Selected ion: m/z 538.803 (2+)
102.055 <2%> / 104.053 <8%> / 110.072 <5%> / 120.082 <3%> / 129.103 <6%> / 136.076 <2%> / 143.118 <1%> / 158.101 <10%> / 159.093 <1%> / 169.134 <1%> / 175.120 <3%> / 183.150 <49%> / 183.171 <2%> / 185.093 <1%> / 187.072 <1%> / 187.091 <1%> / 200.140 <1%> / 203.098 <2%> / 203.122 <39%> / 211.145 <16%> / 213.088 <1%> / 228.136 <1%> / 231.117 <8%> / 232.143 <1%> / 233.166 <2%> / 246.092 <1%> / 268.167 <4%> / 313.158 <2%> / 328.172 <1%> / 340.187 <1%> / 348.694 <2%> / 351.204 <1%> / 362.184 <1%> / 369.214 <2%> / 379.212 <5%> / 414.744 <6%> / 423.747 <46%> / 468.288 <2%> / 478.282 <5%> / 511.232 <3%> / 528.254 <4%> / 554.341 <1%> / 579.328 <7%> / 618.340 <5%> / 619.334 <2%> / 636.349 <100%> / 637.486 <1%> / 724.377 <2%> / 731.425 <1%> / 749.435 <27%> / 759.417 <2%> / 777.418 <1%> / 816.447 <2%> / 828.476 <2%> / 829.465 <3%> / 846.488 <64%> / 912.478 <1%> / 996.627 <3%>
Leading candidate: MVPIGTVFGR
Estimated confidence: very strong
Also possible: none
Chemical formula: C49H81N13O12S
Calculated monoisotopic mass: 1075.5848 Da
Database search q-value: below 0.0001
Source protein: Chemotaxis protein CheA (DEACI_0275, A0A8S0VYF8)
Protein positions: 413-422
Species: Acididesulfobacillus acetoxydans
Order taken from the database: M1-V2
Annotation: imm(M) at 104.05, imm(F) at 120.08, y1 at 175.12, int. PI-CO at 183.15, a2 at 203.12, int. PI at 211.15, b2 at 231.12, y2 at 232.14, int. PIG at 268.17, b3 at 328.17, y3-NH3 at 362.18, int. PIGT at 369.21, y3 at 379.21, y8-H2O 2+ at 414.74, y8 2+ at 423.75, int. PIGTV at 468.29, y4 at 478.28, y5 at 579.33, y6-H2O at 618.34, y6 at 636.35, y7-H2O at 731.43, y7 at 749.44, y8-H2O at 828.48, y8-NH3 at 829.47, y8 at 846.49

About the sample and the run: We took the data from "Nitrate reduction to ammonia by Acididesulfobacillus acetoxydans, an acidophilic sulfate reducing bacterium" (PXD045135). Taxon: Acididesulfobacillus acetoxydans. Protease for the digest: trypsin. These are HCD spectra acquired on Orbitrap Exploris 480.